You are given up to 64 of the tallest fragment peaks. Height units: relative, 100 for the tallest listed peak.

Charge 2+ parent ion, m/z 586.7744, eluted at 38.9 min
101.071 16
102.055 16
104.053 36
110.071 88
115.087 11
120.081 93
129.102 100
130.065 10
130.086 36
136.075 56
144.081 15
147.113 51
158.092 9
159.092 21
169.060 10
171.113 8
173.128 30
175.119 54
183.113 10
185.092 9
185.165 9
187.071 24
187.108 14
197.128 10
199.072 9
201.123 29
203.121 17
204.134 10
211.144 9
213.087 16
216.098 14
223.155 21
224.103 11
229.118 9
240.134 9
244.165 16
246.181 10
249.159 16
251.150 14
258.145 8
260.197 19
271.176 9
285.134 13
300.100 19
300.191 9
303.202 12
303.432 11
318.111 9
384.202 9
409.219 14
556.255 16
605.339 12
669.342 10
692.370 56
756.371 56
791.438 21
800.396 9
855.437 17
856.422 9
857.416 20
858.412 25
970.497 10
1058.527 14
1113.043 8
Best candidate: EGMVSIM(+15.99)SFR
Est. probability: 99%
Formula: C49H81N13O16S2 | Bond coverage: 7 of 9 | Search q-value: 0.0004 | Precursor neutral mass: 1171.534 Da
Peak labels: 175.119 y1 +R, 409.219 y3 +SF, 556.255 y4 +M(+15.99), 669.342 y5 +I, 756.371 y6 +S, 855.437 y7 +V, 187.071 b2 +EG, 318.111 b3 +M, 158.092 y1-NH3, 605.339 y5-CH4SO, 692.370 y6-CH4SO, 791.438 y7-CH4SO, 169.060 b2-H2O, 300.100 b3-H2O, 102.055 a1, 300.191 int(VSI), 104.053 M immonium, 120.081 F immonium

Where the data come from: For digestion, trypsin was used. MS instrument: Q Exactive HF-X.